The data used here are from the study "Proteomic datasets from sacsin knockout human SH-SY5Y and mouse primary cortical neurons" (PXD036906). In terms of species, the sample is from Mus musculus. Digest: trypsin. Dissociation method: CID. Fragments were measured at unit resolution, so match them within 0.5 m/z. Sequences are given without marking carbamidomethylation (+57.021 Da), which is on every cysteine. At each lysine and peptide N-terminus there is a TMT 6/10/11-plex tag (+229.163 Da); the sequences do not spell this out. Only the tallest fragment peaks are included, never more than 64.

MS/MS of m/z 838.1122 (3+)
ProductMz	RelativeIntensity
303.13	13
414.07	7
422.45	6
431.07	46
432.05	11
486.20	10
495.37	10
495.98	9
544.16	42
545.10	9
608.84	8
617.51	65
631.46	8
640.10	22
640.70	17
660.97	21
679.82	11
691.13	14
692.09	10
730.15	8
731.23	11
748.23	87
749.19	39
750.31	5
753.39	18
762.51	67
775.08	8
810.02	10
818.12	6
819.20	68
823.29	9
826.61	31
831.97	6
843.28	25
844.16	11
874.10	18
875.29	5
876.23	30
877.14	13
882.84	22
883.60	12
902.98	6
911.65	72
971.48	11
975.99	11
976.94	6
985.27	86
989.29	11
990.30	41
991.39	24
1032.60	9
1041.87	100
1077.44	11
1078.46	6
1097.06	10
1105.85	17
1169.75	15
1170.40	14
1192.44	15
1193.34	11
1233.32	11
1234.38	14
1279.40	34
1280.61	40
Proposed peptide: LQQMLFSDSPFLQGFLQQR (99%)
Molecular formula: C112[13C]4H179N28[15N]O31S
Theoretical neutral mass: 2511.3147 Da
Precursor mass error: +0.0 ppm
Explained intensity: 79%
Protein's organism: Mus musculus
Observed mass: 2511.315 Da
Stretches of unproven order: L1-L5, P10-F11
Assigned peaks:
303.13 y2
414.07 y3-NH3
431.07 y3
432.05 y3 isotope
544.16 y4
545.10 y4 isotope
617.51 y10++
640.10 b9++
660.97 y11++
679.82 b10-H2O++
691.13 y5
730.15 b4 or y6-H2O
731.23 y6-NH3
748.23 y6
749.19 y6 isotope
753.39 b11-H2O++ or y13-NH3++
762.51 b11++
819.20 b12++
831.97 precursor-H2O+++
843.28 b5
844.16 b5 isotope
876.23 y7
877.14 y7 isotope
882.84 b13++ or y15-H2O++
911.65 b14++
975.99 b15-H2O++
985.27 b15++
989.29 y8
990.30 b6
991.39 b6 isotope
1032.60 b16-H2O++
1041.87 b16++
1077.44 b7
1078.46 b7 isotope
1105.85 b17++
1169.75 b18++
1192.44 b8
1193.34 b8 isotope
1279.40 b9